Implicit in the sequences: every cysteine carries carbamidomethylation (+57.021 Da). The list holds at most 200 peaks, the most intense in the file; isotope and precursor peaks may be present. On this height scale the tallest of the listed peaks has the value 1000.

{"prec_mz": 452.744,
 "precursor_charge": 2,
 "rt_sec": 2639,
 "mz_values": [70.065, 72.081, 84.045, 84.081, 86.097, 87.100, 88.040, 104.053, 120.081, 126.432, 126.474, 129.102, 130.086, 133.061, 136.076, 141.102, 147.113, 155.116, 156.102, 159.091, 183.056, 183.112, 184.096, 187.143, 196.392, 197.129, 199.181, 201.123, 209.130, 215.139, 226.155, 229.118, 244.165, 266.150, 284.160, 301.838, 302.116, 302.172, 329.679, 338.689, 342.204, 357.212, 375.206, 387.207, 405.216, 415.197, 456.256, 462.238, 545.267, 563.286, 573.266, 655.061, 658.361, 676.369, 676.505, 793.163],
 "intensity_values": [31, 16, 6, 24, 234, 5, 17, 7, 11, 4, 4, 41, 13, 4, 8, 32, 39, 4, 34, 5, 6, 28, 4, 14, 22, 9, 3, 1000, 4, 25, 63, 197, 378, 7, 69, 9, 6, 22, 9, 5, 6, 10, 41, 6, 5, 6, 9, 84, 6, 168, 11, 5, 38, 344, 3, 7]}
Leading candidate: DILTSMPK [0.99]
Mods: none | Molecular formula: C39H69N9O13S | Matched intensity: 91% | Bonds covered: 6 of 7 | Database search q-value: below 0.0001 | Protein: RNA 3'-terminal phosphate cyclase domain-containing protein (SMACR_01292, A0A8S8ZXJ5) | Protein positions: 345-352
Interpreted peaks: 201.123 is a2 | 244.165 is y2 | 676.369 is y6 | 86.097 is imm. L/I | 229.118 is b2 | 563.286 is y5 | 462.238 is y4 | 284.160 is internal-LTS-H2O | 226.155 is y2-H2O | 375.206 is y3 | 129.102 is y1-H2O | 147.113 is y1 | 658.361 is y6-H2O | 70.065 is imm. P | 215.139 is internal-LT | 84.081 is imm. K-NH3 | 302.172 is internal-LTS | 88.040 is a1 | 187.143 is internal-LT-CO | 130.086 is y1-NH3 | 197.129 is internal-LT-H2O | 329.679 is y6-H2O++ | 104.053 is imm. M | 342.204 is b3 | 87.100 is imm. L/I isotope | 338.689 is y6++

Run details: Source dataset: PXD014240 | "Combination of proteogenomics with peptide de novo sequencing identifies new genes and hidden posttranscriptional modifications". Biological source: Sordaria macrospora. Cleavage enzyme: trypsin.